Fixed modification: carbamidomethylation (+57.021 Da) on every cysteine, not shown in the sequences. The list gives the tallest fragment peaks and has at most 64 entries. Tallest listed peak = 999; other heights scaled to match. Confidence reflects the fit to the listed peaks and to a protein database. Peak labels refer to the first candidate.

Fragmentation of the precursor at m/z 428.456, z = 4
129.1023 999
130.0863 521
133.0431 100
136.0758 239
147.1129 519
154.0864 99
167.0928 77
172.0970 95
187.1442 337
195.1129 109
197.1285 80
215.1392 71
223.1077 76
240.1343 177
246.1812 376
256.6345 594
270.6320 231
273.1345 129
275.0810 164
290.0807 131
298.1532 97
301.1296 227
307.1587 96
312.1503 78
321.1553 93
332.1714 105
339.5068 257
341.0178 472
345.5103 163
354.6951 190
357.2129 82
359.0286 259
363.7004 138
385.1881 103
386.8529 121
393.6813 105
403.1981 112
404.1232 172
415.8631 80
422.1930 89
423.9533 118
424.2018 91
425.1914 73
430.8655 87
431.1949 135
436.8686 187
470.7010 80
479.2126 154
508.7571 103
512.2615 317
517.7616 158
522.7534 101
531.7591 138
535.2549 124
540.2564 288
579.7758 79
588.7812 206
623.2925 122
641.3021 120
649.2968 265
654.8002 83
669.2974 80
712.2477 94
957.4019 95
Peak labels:
y1-18: 129.1023
y1-17: 130.0863
imm C(cam): 133.0431
imm Y: 136.0758
y1: 147.1129
internal-TI-28: 187.1442
internal-TI-18: 197.1285
internal-TI: 215.1392
b2-17: 223.1077
b2: 240.1343
y2: 246.1812
b4^2+: 270.6320
internal-YH-28: 273.1345
internal-NC: 275.0810
internal-CE: 290.0807
internal-YH: 301.1296
b5-18^2+: 312.1503
b5^2+: 321.1553
y3-18: 357.2129
b3-18: 385.1881
y6^2+: 393.6813
b3: 403.1981
internal-NCE: 404.1232
y7^2+: 422.1930
precursor-18^4+: 423.9533
precursor-17^4+: 424.2018
y8-17^2+: 470.7010
y8^2+: 479.2126
a4: 512.2615
b9-18^2+: 522.7534
b9^2+: 531.7591
y4: 535.2549
b4: 540.2564
b10-18^2+: 579.7758
b10^2+: 588.7812
b5-18: 623.2925
b5: 641.3021
y5: 649.2968
What it could be:
  [-17.0265]-QKYHTINGHNCEVK	0.99
Modified residues: cyclisation to pyroglutamate on the N-terminus
Monoisotopic mass: 1709.7944 Da
Taxon: Homo sapiens
Observed mass: 1709.795 Da

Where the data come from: The sample was prepared from Homo sapiens. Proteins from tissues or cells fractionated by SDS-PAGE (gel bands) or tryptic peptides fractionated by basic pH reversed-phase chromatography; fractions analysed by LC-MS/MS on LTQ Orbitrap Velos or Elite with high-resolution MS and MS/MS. Sample conditions: clinical group: histologically normal; time: fetal; material: liver; extract: basic reversed-phase peptide fractionation; method: basic reversed-phase fractionation, LTQ Orbitrap Elite; fraction: 14. Fragmentation was carried out by HCD.